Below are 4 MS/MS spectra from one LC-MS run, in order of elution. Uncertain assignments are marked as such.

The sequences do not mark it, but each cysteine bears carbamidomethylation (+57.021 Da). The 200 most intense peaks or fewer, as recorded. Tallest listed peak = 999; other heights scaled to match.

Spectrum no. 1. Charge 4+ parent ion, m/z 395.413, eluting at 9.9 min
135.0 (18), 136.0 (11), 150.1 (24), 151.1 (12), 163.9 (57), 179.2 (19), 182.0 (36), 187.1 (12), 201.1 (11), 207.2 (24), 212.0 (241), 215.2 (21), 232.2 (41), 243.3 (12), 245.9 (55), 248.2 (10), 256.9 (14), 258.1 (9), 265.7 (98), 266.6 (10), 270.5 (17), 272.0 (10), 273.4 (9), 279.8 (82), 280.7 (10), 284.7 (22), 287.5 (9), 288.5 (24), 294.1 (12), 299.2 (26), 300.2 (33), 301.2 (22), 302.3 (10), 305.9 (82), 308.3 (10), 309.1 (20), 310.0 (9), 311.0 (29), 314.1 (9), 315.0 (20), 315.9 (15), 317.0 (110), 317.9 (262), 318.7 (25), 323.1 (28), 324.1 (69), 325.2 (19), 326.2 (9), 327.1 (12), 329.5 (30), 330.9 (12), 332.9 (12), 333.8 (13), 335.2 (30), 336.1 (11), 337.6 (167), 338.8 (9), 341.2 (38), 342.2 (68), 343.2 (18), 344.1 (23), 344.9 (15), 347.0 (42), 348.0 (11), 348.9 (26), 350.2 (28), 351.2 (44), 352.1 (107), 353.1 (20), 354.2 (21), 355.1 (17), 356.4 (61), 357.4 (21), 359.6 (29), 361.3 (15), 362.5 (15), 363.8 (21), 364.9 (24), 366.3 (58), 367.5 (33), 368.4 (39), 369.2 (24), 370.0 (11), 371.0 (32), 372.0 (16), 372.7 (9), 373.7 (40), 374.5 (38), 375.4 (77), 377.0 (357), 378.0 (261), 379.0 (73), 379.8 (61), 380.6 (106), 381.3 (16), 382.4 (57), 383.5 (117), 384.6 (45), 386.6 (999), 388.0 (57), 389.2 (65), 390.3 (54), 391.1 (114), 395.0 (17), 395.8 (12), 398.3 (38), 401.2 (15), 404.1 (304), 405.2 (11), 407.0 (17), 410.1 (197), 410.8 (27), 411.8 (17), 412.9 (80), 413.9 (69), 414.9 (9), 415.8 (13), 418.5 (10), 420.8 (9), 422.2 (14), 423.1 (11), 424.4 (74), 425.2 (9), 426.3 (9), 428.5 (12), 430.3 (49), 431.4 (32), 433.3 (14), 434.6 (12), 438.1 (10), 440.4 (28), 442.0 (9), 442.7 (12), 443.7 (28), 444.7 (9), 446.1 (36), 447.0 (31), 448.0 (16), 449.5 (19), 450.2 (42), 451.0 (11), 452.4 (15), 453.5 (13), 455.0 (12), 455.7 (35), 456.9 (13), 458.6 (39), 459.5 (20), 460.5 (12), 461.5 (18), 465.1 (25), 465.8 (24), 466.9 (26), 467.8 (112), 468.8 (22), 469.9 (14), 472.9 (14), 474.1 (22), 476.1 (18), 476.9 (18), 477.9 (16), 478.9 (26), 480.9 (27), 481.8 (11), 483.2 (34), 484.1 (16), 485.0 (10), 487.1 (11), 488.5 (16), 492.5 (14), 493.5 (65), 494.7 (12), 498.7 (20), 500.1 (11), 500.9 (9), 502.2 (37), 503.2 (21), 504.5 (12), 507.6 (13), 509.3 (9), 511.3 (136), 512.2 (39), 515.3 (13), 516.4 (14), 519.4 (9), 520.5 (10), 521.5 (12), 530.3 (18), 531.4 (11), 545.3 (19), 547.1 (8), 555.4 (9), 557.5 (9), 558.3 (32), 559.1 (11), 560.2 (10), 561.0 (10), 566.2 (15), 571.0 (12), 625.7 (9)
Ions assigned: no assignments
First choice: none found

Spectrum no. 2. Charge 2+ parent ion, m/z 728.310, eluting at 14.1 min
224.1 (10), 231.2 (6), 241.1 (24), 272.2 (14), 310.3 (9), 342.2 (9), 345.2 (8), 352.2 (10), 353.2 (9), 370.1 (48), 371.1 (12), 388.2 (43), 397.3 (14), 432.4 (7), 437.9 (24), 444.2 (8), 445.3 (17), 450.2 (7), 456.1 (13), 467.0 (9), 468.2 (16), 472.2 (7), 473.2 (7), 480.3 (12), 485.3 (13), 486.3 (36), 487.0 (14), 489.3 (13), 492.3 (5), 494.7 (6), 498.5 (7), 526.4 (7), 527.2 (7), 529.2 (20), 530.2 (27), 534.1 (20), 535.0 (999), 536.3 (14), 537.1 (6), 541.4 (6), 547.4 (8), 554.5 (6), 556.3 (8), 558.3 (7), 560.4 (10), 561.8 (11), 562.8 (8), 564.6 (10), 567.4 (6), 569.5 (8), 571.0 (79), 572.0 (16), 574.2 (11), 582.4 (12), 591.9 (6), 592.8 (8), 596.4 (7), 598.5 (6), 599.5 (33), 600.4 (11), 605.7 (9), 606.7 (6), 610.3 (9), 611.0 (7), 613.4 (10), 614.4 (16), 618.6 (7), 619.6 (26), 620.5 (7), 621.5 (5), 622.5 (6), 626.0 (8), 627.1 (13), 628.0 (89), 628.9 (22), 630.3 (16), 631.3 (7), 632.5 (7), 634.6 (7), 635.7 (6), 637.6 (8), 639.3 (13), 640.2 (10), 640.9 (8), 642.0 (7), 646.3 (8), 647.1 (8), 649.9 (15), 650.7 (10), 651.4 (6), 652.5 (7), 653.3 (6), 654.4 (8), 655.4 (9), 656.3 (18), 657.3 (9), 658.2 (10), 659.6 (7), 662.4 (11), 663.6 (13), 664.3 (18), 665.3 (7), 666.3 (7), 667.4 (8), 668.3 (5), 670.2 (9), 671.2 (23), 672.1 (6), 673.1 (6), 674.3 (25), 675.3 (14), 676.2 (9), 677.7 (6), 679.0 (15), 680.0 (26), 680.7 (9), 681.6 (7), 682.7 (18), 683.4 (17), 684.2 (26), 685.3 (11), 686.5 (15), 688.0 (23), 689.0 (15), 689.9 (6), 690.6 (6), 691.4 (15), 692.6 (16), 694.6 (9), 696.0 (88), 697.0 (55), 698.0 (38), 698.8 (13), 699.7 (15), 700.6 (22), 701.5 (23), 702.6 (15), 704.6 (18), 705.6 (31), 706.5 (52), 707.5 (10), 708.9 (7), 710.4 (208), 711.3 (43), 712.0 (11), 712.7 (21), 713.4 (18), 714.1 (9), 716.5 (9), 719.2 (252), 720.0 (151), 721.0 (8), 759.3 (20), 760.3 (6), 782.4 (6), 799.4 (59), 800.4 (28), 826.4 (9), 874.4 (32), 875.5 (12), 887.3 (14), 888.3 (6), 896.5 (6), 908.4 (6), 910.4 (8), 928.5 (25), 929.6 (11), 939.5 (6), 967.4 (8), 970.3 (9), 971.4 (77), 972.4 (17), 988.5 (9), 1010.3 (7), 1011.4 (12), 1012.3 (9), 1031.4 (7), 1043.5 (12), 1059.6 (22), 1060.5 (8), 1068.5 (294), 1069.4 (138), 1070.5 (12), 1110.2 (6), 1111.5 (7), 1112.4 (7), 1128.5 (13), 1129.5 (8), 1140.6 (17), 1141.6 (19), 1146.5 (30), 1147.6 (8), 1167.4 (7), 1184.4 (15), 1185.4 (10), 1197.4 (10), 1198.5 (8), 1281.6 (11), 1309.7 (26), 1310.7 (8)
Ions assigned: no assignments
First choice: no reliable match

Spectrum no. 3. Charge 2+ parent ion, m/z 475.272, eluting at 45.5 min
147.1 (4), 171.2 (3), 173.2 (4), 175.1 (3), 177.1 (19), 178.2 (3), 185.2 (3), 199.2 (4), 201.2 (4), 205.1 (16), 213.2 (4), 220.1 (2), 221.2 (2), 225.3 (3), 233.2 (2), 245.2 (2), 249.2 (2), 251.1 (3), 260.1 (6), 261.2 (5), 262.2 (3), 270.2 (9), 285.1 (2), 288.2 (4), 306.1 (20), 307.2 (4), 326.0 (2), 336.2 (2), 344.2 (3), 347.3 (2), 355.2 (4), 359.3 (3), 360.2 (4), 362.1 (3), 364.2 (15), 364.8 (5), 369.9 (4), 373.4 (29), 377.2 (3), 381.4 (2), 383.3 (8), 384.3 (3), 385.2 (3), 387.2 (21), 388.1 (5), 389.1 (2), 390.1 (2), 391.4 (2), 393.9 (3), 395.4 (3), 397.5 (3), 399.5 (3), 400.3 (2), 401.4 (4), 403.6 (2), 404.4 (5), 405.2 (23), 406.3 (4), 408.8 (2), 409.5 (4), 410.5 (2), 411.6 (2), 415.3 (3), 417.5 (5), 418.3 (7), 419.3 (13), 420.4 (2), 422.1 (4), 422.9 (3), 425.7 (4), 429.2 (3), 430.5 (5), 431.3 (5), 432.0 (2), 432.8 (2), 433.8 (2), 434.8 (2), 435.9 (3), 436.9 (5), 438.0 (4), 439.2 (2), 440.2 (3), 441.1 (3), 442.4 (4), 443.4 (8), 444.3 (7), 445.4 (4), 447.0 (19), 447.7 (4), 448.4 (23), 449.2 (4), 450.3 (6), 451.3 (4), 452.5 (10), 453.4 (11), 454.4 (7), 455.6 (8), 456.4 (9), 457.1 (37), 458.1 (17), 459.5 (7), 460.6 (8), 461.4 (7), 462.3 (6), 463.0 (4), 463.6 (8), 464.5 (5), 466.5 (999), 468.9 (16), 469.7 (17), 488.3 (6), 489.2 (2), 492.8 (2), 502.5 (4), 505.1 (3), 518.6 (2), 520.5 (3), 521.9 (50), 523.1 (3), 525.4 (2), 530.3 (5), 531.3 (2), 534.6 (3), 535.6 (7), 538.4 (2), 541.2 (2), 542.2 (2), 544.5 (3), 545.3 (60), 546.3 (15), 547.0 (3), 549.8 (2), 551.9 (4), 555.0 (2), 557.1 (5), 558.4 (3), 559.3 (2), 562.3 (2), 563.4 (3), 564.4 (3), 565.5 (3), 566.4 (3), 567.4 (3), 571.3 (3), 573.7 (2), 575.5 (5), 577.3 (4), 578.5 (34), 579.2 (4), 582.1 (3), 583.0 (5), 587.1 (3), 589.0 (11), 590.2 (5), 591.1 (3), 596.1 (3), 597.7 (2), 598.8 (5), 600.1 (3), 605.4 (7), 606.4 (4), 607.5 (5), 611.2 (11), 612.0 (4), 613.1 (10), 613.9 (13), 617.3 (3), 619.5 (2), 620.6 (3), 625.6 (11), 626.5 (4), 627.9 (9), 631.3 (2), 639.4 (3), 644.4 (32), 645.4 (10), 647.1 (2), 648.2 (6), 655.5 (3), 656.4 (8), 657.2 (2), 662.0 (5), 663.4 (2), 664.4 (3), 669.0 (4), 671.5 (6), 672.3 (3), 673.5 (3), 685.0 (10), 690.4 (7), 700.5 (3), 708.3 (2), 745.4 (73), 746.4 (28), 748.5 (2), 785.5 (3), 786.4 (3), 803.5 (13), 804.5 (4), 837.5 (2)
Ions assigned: no assignments
First choice: no peptide assigned

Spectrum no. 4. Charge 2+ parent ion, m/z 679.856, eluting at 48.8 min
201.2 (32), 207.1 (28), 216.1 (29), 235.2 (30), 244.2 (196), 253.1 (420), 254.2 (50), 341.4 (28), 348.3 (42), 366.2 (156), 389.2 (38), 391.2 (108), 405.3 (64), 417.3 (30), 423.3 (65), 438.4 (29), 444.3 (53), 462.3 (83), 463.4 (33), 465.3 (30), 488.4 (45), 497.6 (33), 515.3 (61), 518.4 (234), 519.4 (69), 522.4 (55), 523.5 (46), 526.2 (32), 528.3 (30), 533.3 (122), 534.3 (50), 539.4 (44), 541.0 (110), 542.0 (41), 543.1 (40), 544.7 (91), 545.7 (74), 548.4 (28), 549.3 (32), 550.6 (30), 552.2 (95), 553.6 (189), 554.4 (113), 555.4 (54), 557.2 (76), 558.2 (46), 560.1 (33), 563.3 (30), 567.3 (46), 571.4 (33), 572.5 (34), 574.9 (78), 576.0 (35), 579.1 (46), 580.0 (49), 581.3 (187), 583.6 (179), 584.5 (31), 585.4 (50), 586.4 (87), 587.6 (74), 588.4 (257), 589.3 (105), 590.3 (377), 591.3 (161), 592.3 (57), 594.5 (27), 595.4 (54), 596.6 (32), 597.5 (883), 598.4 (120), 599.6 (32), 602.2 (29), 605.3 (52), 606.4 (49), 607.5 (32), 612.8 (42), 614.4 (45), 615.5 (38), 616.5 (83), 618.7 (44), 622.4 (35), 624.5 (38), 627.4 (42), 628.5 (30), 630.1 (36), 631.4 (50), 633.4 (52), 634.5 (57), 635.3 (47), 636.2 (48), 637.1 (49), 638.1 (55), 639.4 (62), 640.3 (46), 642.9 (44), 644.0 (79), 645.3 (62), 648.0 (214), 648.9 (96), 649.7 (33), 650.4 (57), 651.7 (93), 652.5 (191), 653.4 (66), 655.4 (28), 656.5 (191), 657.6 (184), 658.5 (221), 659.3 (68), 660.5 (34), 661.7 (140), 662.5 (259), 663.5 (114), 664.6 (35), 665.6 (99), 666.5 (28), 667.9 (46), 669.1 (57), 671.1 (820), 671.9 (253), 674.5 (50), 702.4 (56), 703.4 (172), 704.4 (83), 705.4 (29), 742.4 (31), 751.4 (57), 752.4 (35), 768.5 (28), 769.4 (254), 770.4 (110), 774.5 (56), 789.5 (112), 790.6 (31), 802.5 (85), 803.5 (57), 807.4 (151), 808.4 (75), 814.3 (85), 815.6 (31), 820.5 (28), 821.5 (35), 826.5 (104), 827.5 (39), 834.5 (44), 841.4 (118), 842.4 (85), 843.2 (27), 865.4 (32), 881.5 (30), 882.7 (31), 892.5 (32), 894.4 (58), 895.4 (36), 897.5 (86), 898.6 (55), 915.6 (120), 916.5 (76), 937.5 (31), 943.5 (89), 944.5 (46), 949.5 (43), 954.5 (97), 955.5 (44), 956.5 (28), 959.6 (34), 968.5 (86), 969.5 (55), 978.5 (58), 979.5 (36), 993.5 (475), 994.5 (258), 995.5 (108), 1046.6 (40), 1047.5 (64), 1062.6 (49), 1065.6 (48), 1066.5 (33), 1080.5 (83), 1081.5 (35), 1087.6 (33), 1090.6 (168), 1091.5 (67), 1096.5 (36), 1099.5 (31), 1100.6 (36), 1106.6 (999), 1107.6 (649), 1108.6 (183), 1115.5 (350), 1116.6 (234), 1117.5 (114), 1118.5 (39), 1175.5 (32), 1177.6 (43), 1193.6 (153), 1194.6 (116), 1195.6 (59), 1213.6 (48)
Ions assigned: no assignments
First choice: no peptide assigned

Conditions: Fragmentation was carried out by CID, with Orbitrap Fusion ETD as the instrument. Fragments were measured at unit resolution, so match them within 0.5 m/z. Source: synthetic peptides.